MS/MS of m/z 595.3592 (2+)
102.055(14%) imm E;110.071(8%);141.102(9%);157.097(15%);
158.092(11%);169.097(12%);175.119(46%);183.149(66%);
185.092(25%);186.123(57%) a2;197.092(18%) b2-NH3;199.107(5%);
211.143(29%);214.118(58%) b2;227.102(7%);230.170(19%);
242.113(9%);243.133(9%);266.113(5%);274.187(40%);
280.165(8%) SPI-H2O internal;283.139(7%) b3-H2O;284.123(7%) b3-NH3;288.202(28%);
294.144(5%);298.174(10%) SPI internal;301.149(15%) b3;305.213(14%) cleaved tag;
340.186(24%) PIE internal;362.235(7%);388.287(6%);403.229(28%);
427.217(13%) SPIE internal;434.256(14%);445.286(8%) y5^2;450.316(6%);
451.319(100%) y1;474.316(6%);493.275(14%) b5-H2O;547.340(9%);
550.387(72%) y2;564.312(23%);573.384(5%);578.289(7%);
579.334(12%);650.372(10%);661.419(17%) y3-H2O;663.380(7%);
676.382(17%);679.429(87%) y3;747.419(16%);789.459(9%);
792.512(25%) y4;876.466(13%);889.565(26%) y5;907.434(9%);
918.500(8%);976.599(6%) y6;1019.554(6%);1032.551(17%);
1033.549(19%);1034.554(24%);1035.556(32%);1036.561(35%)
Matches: {"NVSPIEVK[TMTpro]": 0.99}
Formula: C47[13C]7H93N11[15N]2O16
Intensity explained: 46%
Bonds covered: 6 of 7
Observed mass: 1188.704 Da

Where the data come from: Organism(s): Arabidopsis thaliana. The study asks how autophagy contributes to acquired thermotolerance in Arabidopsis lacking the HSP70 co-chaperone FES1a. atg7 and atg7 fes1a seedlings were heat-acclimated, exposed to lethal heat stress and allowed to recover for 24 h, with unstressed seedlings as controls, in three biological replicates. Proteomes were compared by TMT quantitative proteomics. Sample conditions: material: seedlings; medium: MS solid medium. enzyme=trypsin. MS/MS on Q Exactive HF, fragmentation by HCD.